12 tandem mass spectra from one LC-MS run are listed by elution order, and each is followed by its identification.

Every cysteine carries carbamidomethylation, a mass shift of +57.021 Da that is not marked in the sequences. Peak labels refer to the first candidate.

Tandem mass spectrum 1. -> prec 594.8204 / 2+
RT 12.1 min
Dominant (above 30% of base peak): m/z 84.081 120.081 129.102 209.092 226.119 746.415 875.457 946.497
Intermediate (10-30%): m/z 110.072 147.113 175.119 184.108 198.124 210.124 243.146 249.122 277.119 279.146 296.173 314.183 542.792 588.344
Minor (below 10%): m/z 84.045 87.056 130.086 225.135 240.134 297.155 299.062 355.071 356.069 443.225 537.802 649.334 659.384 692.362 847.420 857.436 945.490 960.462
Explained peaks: y1 at 175.119; y6 at 588.344; y7 at 659.384; y8 at 746.415; y9 at 875.457; y10 at 946.497; y11 2+ at 537.802; b2 at 243.146; b3 at 314.183; b4 at 443.225; b2-H2O at 225.135; b2-NH3 at 226.119; b3-H2O at 296.173; b3-NH3 at 297.155; a1 at 87.056; Imm-E-H2O at 84.045; Imm-K-NH3 at 84.081
Peptide: NKAESATAGLAR
Posterior probability: 0.99
Also possible: -
Precursor error: +0.3 ppm
Bond coverage: 7 of 11
Species: Myxococcus xanthus

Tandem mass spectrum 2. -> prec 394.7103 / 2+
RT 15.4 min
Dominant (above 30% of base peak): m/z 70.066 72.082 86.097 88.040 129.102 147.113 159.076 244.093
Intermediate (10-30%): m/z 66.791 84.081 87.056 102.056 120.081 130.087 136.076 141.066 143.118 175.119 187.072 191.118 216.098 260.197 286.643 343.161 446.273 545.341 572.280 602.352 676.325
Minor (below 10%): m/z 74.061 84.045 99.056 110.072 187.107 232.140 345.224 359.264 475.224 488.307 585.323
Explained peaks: y1 at 147.113; y2 at 260.197; y3 at 359.264; y4 at 488.307; y5 at 602.352; b2 at 187.072; y1-H2O at 129.102; y1-NH3 at 130.087; y5-NH3 at 585.323; a1 at 88.040; a2 at 159.076; int. NE-CO at 216.098; int. NE at 244.093; int. NEV at 343.161; Imm-V at 72.082; Imm-E-H2O at 84.045; Imm-K-NH3 at 84.081; Imm-L/I at 86.097; Imm-N at 87.056; Imm-E at 102.056
Peptide: DANEVLK
Posterior probability: 0.99
Also possible: -
Precursor error: -1.9 ppm
Bond coverage: 5 of 6
Species: Myxococcus xanthus

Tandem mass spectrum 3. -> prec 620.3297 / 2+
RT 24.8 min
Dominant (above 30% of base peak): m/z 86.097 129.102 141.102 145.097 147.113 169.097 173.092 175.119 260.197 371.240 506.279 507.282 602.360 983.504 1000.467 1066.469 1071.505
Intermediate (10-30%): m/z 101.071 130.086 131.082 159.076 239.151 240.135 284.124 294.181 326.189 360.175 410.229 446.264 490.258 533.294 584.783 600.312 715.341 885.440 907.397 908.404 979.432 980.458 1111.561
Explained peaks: y1 at 147.113; y2 at 260.197; y4 at 446.264; y5 at 533.294; y9 at 983.504; y10 at 1111.561; b9 at 980.458; y1-H2O at 129.102; y1-NH3 at 130.086; b2-H2O at 239.151; b2-NH3 at 240.135; Imm-L/I at 86.097; Imm-Q at 101.071
Peptide: KQTTTFSADLK
Posterior probability: 0.90
Also possible: -
Precursor error: -4.7 ppm
Bond coverage: 6 of 10
Species: Myxococcus xanthus

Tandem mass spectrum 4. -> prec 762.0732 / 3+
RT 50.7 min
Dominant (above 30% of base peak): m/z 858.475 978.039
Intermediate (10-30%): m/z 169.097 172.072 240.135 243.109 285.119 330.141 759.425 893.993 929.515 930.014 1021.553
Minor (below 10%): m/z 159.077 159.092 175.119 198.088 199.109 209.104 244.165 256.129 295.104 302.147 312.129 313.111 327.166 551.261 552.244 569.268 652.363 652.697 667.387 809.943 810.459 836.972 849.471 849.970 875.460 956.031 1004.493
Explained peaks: y1 at 175.119; y12 2+ at 667.387; y14 2+ at 759.425; y15 2+ at 809.943; y16 2+ at 858.475; y17 2+ at 893.993; y18 2+ at 929.515; y19 2+ at 978.039; y20 2+ at 1021.553; b2 at 172.072; b3 at 243.109; b4 at 330.141; b7 at 569.268; y16-H2O 2+ at 849.471; y16-NH3 2+ at 849.970; b4-H2O at 312.129; b4-NH3 at 313.111; b7-H2O at 551.261; b7-NH3 at 552.244; a4 at 302.147; int. AS at 159.077; int. PA at 169.097; int. PT at 199.109; int. PAA at 240.135; int. ASP at 256.129; int. ASPA at 327.166; y18 2+ isotope at 930.014
Peptide: GNASPAAPTPSPRPPETLTGPLR
Posterior probability: 0.90
Also possible: -
Precursor error: +0.3 ppm
Bond coverage: 10 of 22
Species: Myxococcus xanthus

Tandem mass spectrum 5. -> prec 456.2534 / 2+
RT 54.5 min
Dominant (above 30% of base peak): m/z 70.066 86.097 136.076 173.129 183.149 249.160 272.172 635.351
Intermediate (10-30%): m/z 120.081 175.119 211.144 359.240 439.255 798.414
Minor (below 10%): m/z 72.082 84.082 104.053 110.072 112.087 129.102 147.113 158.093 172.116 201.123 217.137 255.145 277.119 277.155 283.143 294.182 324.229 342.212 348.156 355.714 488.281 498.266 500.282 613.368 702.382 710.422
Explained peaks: y1 at 175.119; y3 at 359.240; y4 at 488.281; y5 at 635.351; y6 at 798.414; b2 at 277.155; y1-NH3 at 158.093; y3-NH3 at 342.212; a2 at 249.160; int. FE at 277.119; int. FEA at 348.156; Imm-L/I at 86.097; Imm-R-NH3 at 112.087; Imm-F at 120.081; Imm-Y at 136.076
Peptide: LYFEAIR
Posterior probability: 0.99
Also possible: -
Precursor error: +1.1 ppm
Bond coverage: 5 of 6
Species: Myxococcus xanthus

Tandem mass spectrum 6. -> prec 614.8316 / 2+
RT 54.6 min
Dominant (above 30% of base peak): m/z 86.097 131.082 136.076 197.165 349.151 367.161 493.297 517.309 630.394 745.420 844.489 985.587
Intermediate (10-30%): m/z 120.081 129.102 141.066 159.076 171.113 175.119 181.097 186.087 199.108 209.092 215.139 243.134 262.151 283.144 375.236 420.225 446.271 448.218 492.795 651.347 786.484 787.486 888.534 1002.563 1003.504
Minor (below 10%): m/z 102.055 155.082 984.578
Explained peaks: y1 at 175.119; y2 at 262.151; y3 at 375.236; y4 at 446.271; y5 at 517.309; y6 at 630.394; y7 at 745.420; y8 at 844.489; y10 at 1002.563; b2-H2O at 209.092; b4-H2O at 367.161; a1 at 102.055; a2 at 199.108; int. GT-CO at 131.082; int. GT-H2O at 141.066; int. PG at 155.082; int. GT at 159.076; Imm-L/I at 86.097
Peptide: EPGTVDLAALSR
Posterior probability: 0.99
Also possible: -
Precursor error: +2.2 ppm
Bond coverage: 9 of 11
Species: Myxococcus xanthus

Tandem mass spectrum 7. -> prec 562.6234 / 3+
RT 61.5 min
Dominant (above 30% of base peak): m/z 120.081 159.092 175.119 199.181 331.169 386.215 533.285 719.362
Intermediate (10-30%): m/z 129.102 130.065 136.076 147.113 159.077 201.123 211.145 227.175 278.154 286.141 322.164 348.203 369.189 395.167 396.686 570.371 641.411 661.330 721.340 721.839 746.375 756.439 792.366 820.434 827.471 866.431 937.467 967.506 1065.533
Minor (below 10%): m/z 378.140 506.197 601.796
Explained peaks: y1 at 175.119; y3 at 386.215; y4 at 533.285; y5 at 719.362; y6 at 866.431; y7 at 937.467; y8 at 1065.533; y9 2+ at 601.796; b2 at 227.175; b7 at 820.434; b8 at 967.506; y3-NH3 at 369.189; y11-H2O 2+ at 721.340; y11-NH3 2+ at 721.839; a2 at 199.181; int. QEH at 395.167; Imm-F at 120.081; Imm-W at 159.092
Peptide: LIQEHQAFWFPNR
Posterior probability: 0.99
Also possible: -
Precursor error: +0.6 ppm
Bond coverage: 9 of 12
Species: Myxococcus xanthus

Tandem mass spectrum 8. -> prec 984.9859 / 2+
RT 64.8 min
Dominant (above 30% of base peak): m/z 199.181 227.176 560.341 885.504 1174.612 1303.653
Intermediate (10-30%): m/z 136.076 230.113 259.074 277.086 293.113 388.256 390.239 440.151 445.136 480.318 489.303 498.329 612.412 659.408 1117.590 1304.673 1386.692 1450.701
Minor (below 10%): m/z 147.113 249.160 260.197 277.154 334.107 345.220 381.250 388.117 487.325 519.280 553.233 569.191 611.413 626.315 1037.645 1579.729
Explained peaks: y1 at 147.113; y2 at 260.197; y4 at 388.256; y5 at 489.303; y6 at 560.341; y7 at 659.408; y9 at 885.504; y11 at 1117.590; y12 at 1174.612; y13 at 1303.653; y14 at 1450.701; y15 at 1579.729; b2 at 227.176; b3 at 390.239; b4 at 519.280; y14-CH4SO at 1386.692; a2 at 199.181; int. ATG at 230.113; int. LY-CO at 249.160; int. EM(ox)-H2O at 259.074; int. EM(ox) at 277.086; int. LY at 277.154; int. YE at 293.113; int. M(ox)EG at 334.107; int. YEM(ox) at 440.151; int. LYEM(ox) at 553.233; int. YEM(ox)E at 569.191; Imm-Y at 136.076
Peptide: ILYEM(ox)EGMTPEVATGALK
Posterior probability: 0.99
Also possible: -
Precursor error: -0.6 ppm
Bond coverage: 13 of 17
Species: Myxococcus xanthus

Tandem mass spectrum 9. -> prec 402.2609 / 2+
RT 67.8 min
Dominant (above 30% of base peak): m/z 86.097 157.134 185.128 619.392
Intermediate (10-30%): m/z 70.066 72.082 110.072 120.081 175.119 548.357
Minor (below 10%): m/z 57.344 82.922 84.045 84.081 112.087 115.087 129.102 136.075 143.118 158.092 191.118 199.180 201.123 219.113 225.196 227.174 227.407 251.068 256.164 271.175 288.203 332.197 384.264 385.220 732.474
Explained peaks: y1 at 175.119; y2 at 288.203; y4 at 548.357; y5 at 619.392; y6 at 732.474; b2 at 185.128; b3 at 256.164; y1-NH3 at 158.092; y2-NH3 at 271.175; y3-NH3 at 384.264; b4-H2O at 385.220; a2 at 157.134; int. AF-CO at 191.118; int. LI-CO at 199.180; int. AF at 219.113; int. LI at 227.174; int. LAF at 332.197; Imm-L/I at 86.097; Imm-R-NH3 at 112.087; Imm-F at 120.081
Peptide: ALAFLIR
Posterior probability: 0.99
Also possible: -
Precursor error: +0.9 ppm
Bond coverage: 5 of 6
Species: Myxococcus xanthus

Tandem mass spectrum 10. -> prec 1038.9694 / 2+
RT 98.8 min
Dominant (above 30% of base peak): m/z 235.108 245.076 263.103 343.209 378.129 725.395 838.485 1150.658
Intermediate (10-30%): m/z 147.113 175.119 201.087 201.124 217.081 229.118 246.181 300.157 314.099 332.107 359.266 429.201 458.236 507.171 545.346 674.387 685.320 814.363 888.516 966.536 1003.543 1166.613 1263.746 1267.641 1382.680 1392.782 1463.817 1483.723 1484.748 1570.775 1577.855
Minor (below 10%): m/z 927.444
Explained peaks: y1 at 147.113; y2 at 246.181; y3 at 359.266; y4 at 545.346; y5 at 674.387; y7 at 888.516; y8 at 1003.543; y9 at 1166.613; y10 at 1267.641; y11 at 1382.680; y12 at 1483.723; y13 at 1570.775; b2 at 263.103; b3 at 378.129; b4 at 507.171; a2 at 235.108; int. ES at 217.081; int. DE at 245.076; int. DES-H2O at 314.099; int. DES at 332.107
Peptide: DFDESTDTYDTIEWLVK
Posterior probability: 0.99
Also possible: -
Precursor error: +1.5 ppm
Bond coverage: 14 of 16
Species: Myxococcus xanthus
Likely co-fragmented peptide: DIAEANAELLAQLPGIDPAR/2 at m/z 1039.05, with y1 at 175.119; b2 at 229.118; b3 at 300.157; y3 at 343.209; y4 at 458.236; y7 at 725.395; b9 at 927.444; y9 at 966.536; y11 at 1150.658; y12 at 1263.746; y13 at 1392.782; y14 at 1463.817; y15 at 1577.855

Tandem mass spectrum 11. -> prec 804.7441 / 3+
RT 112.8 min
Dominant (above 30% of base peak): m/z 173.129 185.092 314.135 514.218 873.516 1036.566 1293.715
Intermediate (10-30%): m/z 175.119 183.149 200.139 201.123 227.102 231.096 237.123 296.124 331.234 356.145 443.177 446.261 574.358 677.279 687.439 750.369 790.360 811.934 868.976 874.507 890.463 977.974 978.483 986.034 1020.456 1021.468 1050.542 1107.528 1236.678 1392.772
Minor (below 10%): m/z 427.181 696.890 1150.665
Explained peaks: y3 at 331.234; y4 at 446.261; y5 at 574.358; y6 at 687.439; y9 at 1036.566; y11 at 1236.678; y12 at 1293.715; y13 at 1392.772; y13 2+ at 696.890; y15 2+ at 811.934; b2 at 185.092; b3 at 314.135; b4 at 443.177; b5 at 514.218; b6 at 677.279; b7 at 790.360; b9 at 1020.456; b3-H2O at 296.124; int. SI-CO at 173.129; int. SI at 201.123; int. PE at 227.102; int. TE at 231.096; int. PEE at 356.145; int. PEEA at 427.181; b9 isotope at 1021.468
Peptide: SPEEAYLTEVGSIYGELKDALK
Posterior probability: 0.98
Also possible: -
Precursor error: -0.1 ppm
Bond coverage: 14 of 21
Species: Myxococcus xanthus

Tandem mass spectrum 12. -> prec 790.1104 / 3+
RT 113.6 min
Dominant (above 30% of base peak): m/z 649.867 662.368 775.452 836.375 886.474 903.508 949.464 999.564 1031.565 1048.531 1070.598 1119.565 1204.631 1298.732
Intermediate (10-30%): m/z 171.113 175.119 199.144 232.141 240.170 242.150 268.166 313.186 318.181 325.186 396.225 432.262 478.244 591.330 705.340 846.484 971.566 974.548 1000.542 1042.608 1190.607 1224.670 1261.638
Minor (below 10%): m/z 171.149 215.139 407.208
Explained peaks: y1 at 175.119; y3 at 407.208; y4 at 478.244; y5 at 591.330; y6 at 662.368; y7 at 775.452; y8 at 846.484; y9 at 903.508; y10 at 974.548; y11 at 1031.565; y14 at 1298.732; y14 2+ at 649.867; b7 at 886.474; b8 at 999.564; b9 at 1070.598; b11 at 1224.670; a8 at 971.566; a9 at 1042.608; int. GI at 171.113; int. TL at 215.139; int. IGA at 242.150; int. PGI at 268.166; int. AGAL at 313.186; int. PGIG at 325.186; int. PGIGA at 396.225
Peptide: TWRDTLLLAPGIGAGALALATMR
Posterior probability: 0.99
Also possible: -
Precursor error: -0.1 ppm
Bond coverage: 14 of 22
Species: Myxococcus xanthus

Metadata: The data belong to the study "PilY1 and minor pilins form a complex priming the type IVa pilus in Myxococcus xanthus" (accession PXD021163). Derived from Myxococcus xanthus DK 1622. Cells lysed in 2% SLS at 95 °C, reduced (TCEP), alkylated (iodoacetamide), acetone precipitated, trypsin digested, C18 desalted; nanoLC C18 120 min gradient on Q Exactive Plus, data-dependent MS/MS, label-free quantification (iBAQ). Sample conditions: strain: DK1622 derivative. Enzymatic digestion was performed using trypsin.